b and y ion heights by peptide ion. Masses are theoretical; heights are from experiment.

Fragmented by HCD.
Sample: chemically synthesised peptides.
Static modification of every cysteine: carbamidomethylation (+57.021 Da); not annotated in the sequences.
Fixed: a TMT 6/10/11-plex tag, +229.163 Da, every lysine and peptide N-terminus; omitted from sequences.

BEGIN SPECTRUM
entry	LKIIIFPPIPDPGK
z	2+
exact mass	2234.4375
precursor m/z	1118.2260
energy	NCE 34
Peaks
* 343.254=10 b1
* 376.276=70 y1
* 433.297=10 y2
* 530.350=999 y3
* 642.446=10 b7 2+
* 700.512=90 b2
* 742.430=230 y5
* 747.515=20 b9 2+
* 813.596=90 b3
* 926.680=130 b4
* 947.103=10 y13 2+
* 952.567=20 y7
* 1039.764=190 b5
* 1049.619=210 y8
* 1186.833=330 b6
* 1196.688=40 y9
* 1309.772=10 y10
* 1494.022=30 b9
* 1706.102=40 b11
END SPECTRUM

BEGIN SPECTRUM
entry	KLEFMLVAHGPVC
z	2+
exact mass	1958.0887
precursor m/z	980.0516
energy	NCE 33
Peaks
* 179.048=320 y1
* 278.117=80 y2
* 375.170=290 y3
* 432.191=569 y4
* 569.250=529 y5
* 587.428=150 b1
* 610.878=619 b6 2+
* 640.287=210 y6
* 660.412=719 b7 2+
* 695.930=999 b8 2+
* 700.512=80 b2
* 764.460=320 b9 2+
* 792.970=529 b10 2+
* 829.555=160 b3
* 841.497=60 b11 2+
* 891.031=400 b12 2+
* 976.623=120 b4
* 1107.664=260 b5
* 1220.748=380 b6
* 1319.816=470 b7
* 1390.853=569 b8
* 1527.912=50 b9
* 1584.934=50 b10
END SPECTRUM

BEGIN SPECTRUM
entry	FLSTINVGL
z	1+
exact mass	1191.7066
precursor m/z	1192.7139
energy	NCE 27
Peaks
* 377.239=140 b1
* 490.323=260 b2
* 577.355=210 b3
* 616.366=10 y6
* 678.402=410 b4
* 791.486=639 b5
* 816.483=20 y8
* 905.529=709 b6
* 1004.598=999 b7
* 1061.619=200 b8
END SPECTRUM

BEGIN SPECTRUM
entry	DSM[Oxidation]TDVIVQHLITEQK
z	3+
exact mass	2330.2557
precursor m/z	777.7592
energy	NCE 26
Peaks
* 345.197=20 b1
* 376.276=240 y1
* 504.334=200 y2
* 549.329=330 y7 2+
* 613.359=100 y8 2+
* 633.377=220 y3
* 662.893=120 y9 2+
* 686.342=739 b10 2+
* 719.435=40 y10 2+
* 734.425=739 y4
* 742.884=999 b11 2+
* 768.969=220 y11 2+
* 795.339=140 b5
* 799.427=649 b12 2+
* 847.509=859 y5
* 849.950=120 b13 2+
* 894.408=180 b6
* 914.472=170 b14 2+
* 960.593=450 y6
* 978.501=120 b15 2+
* 994.040=30 y15 2+
* 1007.492=200 b7
* 1097.652=210 y7
* 1106.560=150 b8
* 1225.710=70 y8
* 1234.619=250 b9
* 1324.779=40 y9
END SPECTRUM

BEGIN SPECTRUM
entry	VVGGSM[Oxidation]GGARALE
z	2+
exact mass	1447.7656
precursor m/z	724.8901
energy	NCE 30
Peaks
* 148.060=50 y1
* 261.145=60 y2
* 329.239=999 b1
* 428.307=589 b2
* 485.328=140 b3
* 488.283=50 y4
* 542.350=50 b4
* 559.303=250 b10 2+
* 594.821=160 b11 2+
* 629.382=90 b5
* 651.364=639 b12 2+
* 673.363=80 y7
* 776.417=70 b6
* 961.497=60 b9
* 964.452=60 y10
* 1021.473=230 y11
* 1120.542=350 y12
END SPECTRUM

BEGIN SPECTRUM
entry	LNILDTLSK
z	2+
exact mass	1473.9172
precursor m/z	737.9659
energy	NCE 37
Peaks
* 343.254=629 b1
* 376.276=370 y1
* 457.297=925 b2
* 463.308=555 y2
* 570.381=555 b3
* 576.392=259 y3
* 677.440=962 y4
* 683.465=370 b4
* 792.466=555 y5
* 798.492=999 b5
* 899.540=296 b6
* 905.551=629 y6
* 1012.624=222 b7
* 1018.635=185 y7
* 1099.656=148 b8
* 1132.677=444 y8
END SPECTRUM

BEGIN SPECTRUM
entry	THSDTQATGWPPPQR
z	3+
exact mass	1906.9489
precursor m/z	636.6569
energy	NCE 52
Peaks
* 175.119=490 y1
* 200.619=30 y3 2+
* 234.642=350 b2 2+
* 249.145=150 y4 2+
* 278.158=280 b3 2+
* 303.178=60 y2
* 331.218=539 b1
* 335.672=999 b4 2+
* 386.195=210 b5 2+
* 400.230=549 y3
* 450.225=70 b6 2+
* 468.277=569 b2
* 497.283=759 y4
* 555.309=150 b3
* 594.336=739 y5
* 670.336=649 b4
* 771.383=120 b5
* 837.437=40 y7
* 899.442=70 b6
* 938.484=30 y8
* 970.479=30 b7
END SPECTRUM

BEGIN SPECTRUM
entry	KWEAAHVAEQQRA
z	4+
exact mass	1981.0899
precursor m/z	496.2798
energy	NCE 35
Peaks
* 246.156=20 y2
* 374.215=40 y3
* 387.257=10 b2 2+
* 394.566=190 b6 3+
* 427.589=20 b7 3+
* 451.268=30 b8 3+
* 451.779=90 b3 2+
* 469.744=20 y8 2+
* 487.297=260 b4 2+
* 494.282=20 b9 3+
* 502.273=110 y4
* 522.816=999 b5 2+
* 591.345=350 b6 2+
* 631.316=210 y5
* 640.879=10 b7 2+
* 702.353=430 y6
* 801.421=100 y7
* 1044.624=40 b5
END SPECTRUM

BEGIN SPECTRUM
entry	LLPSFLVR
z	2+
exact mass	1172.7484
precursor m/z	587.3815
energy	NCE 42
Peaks
* 175.119=999 y1
* 274.187=80 y2
* 343.254=969 b1
* 359.716=20 y6 2+
* 387.271=60 y3
* 456.338=779 b2
* 534.340=50 y4
* 553.391=20 b3
* 621.372=60 y5
* 640.423=450 b4
* 718.425=589 y6
* 787.492=559 b5
* 831.509=320 y7
* 900.576=210 b6
END SPECTRUM

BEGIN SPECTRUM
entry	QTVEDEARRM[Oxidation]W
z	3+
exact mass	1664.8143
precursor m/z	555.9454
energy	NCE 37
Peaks
* 205.097=120 y1
* 358.229=230 b1
* 368.190=140 y5 2+
* 432.711=190 y6 2+
* 459.276=699 b2
* 490.224=50 y7 2+
* 558.345=410 b3
* 579.801=90 b8 2+
* 657.852=40 b9 2+
* 687.387=400 b4
* 802.414=999 b5
* 931.457=240 b6
* 1002.494=50 b7
END SPECTRUM

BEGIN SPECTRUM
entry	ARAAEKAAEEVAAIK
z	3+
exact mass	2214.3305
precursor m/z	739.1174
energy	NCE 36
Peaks
* 301.207=70 b1
* 376.276=909 y1
* 457.308=60 b2
* 489.360=320 y2
* 543.345=70 b6 2+
* 560.397=310 y3
* 578.864=150 b7 2+
* 614.382=150 b8 2+
* 631.434=390 y4
* 678.904=370 b9 2+
* 728.425=90 b5
* 730.502=120 y5
* 743.425=999 b10 2+
* 744.464=180 y10 2+
* 792.959=350 b11 2+
* 828.478=500 b12 2+
* 859.545=150 y6
* 863.996=430 b13 2+
* 920.538=170 b14 2+
* 1059.625=70 y8
END SPECTRUM

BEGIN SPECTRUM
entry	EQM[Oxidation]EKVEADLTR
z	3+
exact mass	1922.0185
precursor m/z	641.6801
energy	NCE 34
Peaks
* 175.119=428 y1
* 359.213=143 b1
* 389.251=999 y3
* 575.315=143 y5
* 580.845=143 y8 2+
* 645.367=143 y9 2+
* 767.895=714 b9 2+
END SPECTRUM